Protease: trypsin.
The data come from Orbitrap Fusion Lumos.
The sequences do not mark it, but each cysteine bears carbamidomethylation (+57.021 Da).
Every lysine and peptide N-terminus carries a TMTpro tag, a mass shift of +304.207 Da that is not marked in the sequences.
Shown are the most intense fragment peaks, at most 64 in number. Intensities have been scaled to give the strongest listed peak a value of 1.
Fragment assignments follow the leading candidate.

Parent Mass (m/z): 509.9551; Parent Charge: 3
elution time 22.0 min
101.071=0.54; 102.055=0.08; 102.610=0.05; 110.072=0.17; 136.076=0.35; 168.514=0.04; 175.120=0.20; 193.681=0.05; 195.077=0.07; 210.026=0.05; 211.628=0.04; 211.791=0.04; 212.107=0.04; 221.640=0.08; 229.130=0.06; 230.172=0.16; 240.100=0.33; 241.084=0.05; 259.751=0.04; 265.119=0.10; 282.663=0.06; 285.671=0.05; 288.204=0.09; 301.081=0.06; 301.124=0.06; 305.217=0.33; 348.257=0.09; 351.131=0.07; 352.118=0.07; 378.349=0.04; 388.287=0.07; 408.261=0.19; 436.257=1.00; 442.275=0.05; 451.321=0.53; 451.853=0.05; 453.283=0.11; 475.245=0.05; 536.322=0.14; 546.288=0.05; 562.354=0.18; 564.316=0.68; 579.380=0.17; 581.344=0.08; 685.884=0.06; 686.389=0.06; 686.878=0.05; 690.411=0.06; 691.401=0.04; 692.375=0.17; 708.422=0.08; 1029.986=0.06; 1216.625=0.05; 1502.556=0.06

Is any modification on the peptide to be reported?
No, none.

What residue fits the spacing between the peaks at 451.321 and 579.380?
It works out to 128.059, which fits glutamine (Q) (residue mass 128.059).

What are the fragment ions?
101.071 immonium Q
102.055 immonium E
305.217 intact tag
408.261 a1
436.257 b1
451.321 y1
536.322 a2
562.354 y2-NH3
564.316 b2
579.380 y2
690.411 y3-H2O
691.401 y3-NH3
692.375 b3
708.422 y3

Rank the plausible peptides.
1) MQQQEQK, 0.99

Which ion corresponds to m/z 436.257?
At m/z 436.257 the ion is b1, which denotes the first residue (M), charge 1+.